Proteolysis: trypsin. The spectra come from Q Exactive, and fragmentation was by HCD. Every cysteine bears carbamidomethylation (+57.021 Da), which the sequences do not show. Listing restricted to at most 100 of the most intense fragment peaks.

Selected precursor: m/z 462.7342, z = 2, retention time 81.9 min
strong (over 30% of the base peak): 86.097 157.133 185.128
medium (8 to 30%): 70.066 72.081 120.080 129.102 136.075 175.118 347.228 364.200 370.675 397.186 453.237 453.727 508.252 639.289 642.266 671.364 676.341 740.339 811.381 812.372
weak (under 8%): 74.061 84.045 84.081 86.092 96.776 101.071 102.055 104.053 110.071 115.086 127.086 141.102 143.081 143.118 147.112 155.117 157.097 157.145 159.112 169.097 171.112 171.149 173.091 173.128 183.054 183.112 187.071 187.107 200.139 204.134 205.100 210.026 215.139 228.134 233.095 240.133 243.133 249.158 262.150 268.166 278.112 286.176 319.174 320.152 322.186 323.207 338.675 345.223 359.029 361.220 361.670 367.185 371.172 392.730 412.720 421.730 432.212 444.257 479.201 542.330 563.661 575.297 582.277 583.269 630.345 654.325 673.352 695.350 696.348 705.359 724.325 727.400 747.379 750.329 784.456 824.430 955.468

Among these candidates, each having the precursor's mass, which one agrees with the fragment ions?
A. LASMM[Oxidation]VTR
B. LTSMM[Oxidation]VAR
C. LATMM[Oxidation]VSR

C, sequence LATMM[Oxidation]VSR. The counts of b and y ions that match are 5 for A, 4 for B and 11 for C.

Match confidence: very strong, 98%
What each peak is: imm V (72.081), imm T (74.061), imm L/I (86.097), imm M (104.053), a(2) (157.133), internal VS-CO (159.112), internal VS-H2O (169.097), internal AT (173.091), y(1) (175.118), b(2) (185.128), internal VS (187.107), internal TM-CO (205.100), internal TM (233.095), y(2) (262.150), b(3)-H2O (268.166), b(3) (286.176), y(5)^2 (320.152), y(6)-CH4SO^2 (338.675), y(3) (361.220), y(6)-H2O^2 (361.670), y(6)^2 (370.675), y(7)-H2O^2 (397.186), y(4)-CH4SO (444.257), prec-H2O^2 (453.727), internal TMM[Oxidation]V (479.201), y(4) (508.252), y(5)-CH4SO (575.297), y(5) (639.289), y(6)-CH4SO (676.341), y(6) (740.339), y(7)-CH4SO (747.379), y(7) (811.381)